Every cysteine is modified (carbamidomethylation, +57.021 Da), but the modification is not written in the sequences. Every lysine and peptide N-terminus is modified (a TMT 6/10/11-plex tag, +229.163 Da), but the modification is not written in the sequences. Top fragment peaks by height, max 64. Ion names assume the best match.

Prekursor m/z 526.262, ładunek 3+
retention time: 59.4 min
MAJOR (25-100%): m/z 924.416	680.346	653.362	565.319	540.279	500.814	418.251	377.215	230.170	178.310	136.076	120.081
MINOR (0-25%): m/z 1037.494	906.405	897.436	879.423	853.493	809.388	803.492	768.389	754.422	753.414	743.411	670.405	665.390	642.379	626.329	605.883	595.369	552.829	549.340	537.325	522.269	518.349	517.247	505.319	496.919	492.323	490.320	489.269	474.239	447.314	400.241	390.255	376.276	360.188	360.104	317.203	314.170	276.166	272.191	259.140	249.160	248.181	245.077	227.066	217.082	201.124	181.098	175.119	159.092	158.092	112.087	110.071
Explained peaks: 175.119 y1 +R | 276.166 y2 +T | 377.215 y3 +T | 540.279 y4 +Y | 653.362 y5 +L | 768.389 y6 +D | 897.436 y7 +E | 317.203 b1 +S | 418.251 b2 +T | 565.319 b3 +F | 680.346 b4 +D | 809.388 b5 +E | 924.416 b6 +D | 1037.494 b7 +L | 158.092 y1-17 | 259.140 y2-17 | 360.188 y3-17 | 522.269 y4-18 | 879.423 y7-18 | 400.241 b2-18 | 906.405 b6-18 | 390.255 a2 | 537.325 a3 | 217.082 internal-DE-28 | 227.066 internal-DE-18 | 245.077 internal-DE | 360.104 internal-DED | 112.087 imm R-17 | 120.081 imm F | 136.076 imm Y | 230.170 cleaved tag
Matches:
#1 STFDEDLYTTR (prob. 99%)
Mods: only the fixed ones | Explained intensity: 69% | Bonds covered: 10 of 10 | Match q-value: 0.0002 | Precursor neutral mass: 1575.764 Da | Order not shown by the fragments: none

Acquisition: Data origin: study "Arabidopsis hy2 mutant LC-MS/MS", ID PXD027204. Sample source (organism): Arabidopsis thaliana. Sample details: strain: Col-4; material: seedlings; genotype: wild type; medium: half-strength Murashige and Skoog, 1% sucrose, agar; fraction: 5. Digestion was done with trypsin. The measurements used Orbitrap Fusion Lumos as the mass spectrometer and HCD for fragmentation.